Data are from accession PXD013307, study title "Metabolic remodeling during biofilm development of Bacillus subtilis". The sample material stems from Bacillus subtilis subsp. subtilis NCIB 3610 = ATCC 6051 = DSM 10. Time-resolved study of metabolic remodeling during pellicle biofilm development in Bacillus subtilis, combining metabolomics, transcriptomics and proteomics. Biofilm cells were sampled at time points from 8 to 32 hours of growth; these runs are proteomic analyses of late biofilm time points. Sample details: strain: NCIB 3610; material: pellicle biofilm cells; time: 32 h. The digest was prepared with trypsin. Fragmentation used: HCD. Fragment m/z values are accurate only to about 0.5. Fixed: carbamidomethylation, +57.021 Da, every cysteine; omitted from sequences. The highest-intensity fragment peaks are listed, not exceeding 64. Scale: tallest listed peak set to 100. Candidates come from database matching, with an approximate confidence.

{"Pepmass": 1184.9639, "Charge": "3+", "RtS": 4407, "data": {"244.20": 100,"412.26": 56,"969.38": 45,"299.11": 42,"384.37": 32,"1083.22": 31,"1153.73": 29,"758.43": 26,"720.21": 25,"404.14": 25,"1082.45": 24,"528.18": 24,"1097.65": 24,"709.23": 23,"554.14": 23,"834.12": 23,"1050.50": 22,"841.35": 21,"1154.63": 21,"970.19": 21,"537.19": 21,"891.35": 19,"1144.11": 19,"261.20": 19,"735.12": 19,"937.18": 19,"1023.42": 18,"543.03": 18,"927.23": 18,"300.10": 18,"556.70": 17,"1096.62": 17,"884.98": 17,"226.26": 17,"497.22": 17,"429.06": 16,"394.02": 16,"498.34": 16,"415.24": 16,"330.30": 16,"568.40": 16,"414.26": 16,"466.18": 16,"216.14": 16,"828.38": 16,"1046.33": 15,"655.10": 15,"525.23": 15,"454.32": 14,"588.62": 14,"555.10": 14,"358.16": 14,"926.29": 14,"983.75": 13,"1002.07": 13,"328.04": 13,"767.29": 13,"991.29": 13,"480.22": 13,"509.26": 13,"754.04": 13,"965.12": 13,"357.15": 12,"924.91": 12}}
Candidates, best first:
1) IANIIGGEASGIYFTSGGTESNFLAIQSLLNGLPK	high, 90%
Modifications: none | Calculated mass: 3551.8512 Da | Error: +5.3 ppm | Explained intensity: 37% | Bonds covered: 15 of 34 | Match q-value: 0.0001 | Measured neutral mass: 3551.870 Da
Ions assigned: y2 at 244.20 | b3 at 299.11 | y3 at 357.15 | b4 at 412.26 | y4 at 414.26 | b5 at 525.23 | y5 at 528.18 | y8 at 841.35 | b10 at 926.29 | y9 at 969.38 | y9 13C at 970.19 | y20²⁺ at 1023.42 | y10 at 1082.45 | b12 at 1096.62 | b23²⁺ at 1144.11 | y11 at 1153.73 | y11 13C at 1154.63